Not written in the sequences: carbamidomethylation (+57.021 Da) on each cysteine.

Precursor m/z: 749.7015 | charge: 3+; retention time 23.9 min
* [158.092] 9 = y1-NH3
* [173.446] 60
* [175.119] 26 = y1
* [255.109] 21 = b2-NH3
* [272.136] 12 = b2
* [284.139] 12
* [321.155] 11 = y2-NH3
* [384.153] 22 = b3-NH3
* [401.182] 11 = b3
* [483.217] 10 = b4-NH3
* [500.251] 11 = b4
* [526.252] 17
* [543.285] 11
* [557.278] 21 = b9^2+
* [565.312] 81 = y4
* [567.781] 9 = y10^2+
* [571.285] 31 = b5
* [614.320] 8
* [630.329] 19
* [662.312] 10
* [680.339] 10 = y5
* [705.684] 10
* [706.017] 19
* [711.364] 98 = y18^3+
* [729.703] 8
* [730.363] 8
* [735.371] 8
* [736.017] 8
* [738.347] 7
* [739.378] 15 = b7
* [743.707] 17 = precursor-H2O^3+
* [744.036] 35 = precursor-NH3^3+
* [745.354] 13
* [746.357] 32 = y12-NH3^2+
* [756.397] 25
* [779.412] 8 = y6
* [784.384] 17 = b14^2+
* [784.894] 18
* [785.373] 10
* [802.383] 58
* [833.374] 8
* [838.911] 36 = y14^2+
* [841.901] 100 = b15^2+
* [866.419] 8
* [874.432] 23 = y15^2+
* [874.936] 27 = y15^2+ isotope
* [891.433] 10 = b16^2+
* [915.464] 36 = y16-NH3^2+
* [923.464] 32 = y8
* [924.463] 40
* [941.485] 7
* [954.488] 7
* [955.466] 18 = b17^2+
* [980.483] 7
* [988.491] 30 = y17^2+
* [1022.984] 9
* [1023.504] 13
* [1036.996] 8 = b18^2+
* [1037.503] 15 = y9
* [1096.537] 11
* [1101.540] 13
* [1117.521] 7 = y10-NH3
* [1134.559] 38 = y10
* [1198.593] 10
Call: DREVAPAW[Dioxidation]RPNGSVDVQYR (fairly confident, 85%)
Elemental formula: C96H147N31O32; Precursor mass error: -0.1 ppm; Matched intensity: 66%; From protein: Major outer membrane protein (HMPREF0397_1003, D5RCR8); Taxon: Fusobacterium nucleatum

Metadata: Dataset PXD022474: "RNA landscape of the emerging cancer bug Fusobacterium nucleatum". Sample origin: Fusobacterium nucleatum subsp. nucleatum ATCC 23726. Conditions of this sample: strain: ATCC 23726. The digestion used trypsin. Mass spectrometer Orbitrap Fusion, fragmentation HCD.